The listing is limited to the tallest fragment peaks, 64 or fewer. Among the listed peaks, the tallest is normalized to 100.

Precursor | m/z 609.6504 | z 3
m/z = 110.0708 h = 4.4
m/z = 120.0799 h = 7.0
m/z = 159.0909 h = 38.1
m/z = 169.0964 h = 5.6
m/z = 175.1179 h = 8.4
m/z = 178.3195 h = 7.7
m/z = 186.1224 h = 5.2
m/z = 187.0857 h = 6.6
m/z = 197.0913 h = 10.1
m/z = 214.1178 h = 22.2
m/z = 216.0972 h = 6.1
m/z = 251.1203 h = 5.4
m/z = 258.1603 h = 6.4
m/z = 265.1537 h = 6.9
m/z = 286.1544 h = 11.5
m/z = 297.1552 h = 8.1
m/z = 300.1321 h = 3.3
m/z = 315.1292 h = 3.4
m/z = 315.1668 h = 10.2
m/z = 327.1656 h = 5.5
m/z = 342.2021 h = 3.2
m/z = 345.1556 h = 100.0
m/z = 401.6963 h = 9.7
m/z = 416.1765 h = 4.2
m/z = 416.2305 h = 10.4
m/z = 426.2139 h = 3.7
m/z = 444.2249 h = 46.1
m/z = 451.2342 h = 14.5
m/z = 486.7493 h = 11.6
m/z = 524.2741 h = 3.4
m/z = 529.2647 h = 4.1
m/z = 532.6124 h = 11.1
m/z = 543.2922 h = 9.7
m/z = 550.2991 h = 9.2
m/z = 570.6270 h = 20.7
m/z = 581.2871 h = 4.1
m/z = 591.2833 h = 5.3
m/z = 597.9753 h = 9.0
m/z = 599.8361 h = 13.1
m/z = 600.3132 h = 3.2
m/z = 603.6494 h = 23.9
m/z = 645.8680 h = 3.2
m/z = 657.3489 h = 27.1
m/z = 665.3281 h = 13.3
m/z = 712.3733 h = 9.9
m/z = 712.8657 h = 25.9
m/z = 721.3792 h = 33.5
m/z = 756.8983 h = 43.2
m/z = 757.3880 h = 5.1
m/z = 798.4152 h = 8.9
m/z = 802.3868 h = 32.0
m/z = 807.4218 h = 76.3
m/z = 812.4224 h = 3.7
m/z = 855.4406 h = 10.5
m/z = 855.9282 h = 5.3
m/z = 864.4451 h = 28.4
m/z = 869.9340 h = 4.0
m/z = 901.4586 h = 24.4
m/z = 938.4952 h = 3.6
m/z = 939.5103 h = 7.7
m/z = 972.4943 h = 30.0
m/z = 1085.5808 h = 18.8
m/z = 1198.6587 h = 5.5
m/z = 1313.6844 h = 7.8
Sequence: VNTAQDLLAVHDFIDR
Conf.: 99%
Monoisotopic mass: 1825.9323 Da | Error: -1.6 ppm | Share of listed intensity explained: 62% | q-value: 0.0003 | Measured neutral mass: 1825.929 Da
Fragment ions: {"175.1179": "y1", "550.2991": "y4", "665.3281": "y5", "802.3868": "y6", "401.6963": "y6^2", "901.4586": "y7", "451.2342": "y7^2", "972.4943": "y8", "486.7493": "y8^2", "1085.5808": "y9", "543.2922": "y9^2", "1198.6587": "y10", "599.8361": "y10^2", "1313.6844": "y11", "657.3489": "y11^2", "721.3792": "y12^2", "756.8983": "y13^2", "807.4218": "y14^2", "864.4451": "y15^2", "214.1178": "b2", "315.1668": "b3", "712.8657": "b13^2", "712.3733": "y12-H2O^2", "798.4152": "y14-H2O^2", "855.9282": "y15-NH3^2", "197.0913": "b2-NH3", "297.1552": "b3-H2O", "186.1224": "a2", "603.6494": "p-H2O^3", "216.0972": "int. NT", "315.1292": "int. AQD", "342.2021": "int. DLL", "416.1765": "int. TAQD", "110.0708": "H immonium", "120.0799": "F immonium"}

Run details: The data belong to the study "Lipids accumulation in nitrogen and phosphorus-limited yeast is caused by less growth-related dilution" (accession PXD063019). Species listed for the study: Yarrowia lipolytica and Rhodotorula toruloides. Conditions of this sample: strain: IFO0880; material: cells; method: label-free data-dependent acquisition, Orbitrap Fusion Lumos. For digestion, trypsin was used. The data were collected using HCD fragmentation.